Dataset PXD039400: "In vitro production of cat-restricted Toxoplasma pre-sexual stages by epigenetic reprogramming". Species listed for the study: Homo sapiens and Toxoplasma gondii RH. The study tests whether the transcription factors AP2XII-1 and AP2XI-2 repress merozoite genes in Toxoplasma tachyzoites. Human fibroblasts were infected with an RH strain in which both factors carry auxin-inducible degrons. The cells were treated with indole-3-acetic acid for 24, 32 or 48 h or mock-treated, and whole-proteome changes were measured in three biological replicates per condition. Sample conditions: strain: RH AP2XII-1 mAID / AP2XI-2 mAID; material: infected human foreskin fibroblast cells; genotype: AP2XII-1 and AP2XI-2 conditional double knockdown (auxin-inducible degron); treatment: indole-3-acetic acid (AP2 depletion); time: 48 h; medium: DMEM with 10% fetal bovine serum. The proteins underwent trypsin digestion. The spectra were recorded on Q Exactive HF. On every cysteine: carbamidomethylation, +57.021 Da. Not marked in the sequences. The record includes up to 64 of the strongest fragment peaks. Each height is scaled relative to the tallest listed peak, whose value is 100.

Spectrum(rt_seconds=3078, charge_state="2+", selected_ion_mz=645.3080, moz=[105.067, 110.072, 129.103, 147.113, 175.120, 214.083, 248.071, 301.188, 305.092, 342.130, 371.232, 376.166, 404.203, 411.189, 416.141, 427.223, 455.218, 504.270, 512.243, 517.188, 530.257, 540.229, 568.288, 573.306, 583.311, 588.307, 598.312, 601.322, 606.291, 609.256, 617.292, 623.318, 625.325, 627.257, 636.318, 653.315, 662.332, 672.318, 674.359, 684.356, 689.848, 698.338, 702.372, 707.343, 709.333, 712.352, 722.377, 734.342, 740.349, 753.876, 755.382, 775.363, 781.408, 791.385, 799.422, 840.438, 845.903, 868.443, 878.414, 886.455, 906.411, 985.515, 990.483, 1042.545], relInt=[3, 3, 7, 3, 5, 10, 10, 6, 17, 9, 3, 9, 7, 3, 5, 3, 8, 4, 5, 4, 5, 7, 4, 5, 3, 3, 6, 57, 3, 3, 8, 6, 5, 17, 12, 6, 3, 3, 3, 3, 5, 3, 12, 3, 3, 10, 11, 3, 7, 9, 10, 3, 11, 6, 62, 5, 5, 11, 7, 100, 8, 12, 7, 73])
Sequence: SCGVSPTPDEIK
Probability correct: 0.99
Formula: C53H88N14O21S | Calculated monoisotopic mass: 1288.5969 Da | Intensity explained: 62% | Bonds covered: 8 of 11 | Protein match: Calmodulin (BN1205_016670, A0A0F7UZ05) | Location: 33-44 | Precursor neutral mass: 1288.601 Da
Peak assignments: 129.103 y1-H2O | 147.113 y1 | 248.071 b2 | 305.092 b3 | 342.130 PDE internal | 371.232 y3-H2O | 411.189 PTPD internal | 455.218 PDEI internal | 504.270 y4 | 540.229 PTPDE internal | 583.311 y5-H2O | 601.322 y5 | 653.315 PTPDEI internal | 684.356 y6-H2O | 702.372 y6 | 781.408 y7-H2O | 799.422 y7 | 868.443 y8-H2O | 886.455 y8 | 985.515 y9 | 1042.545 y10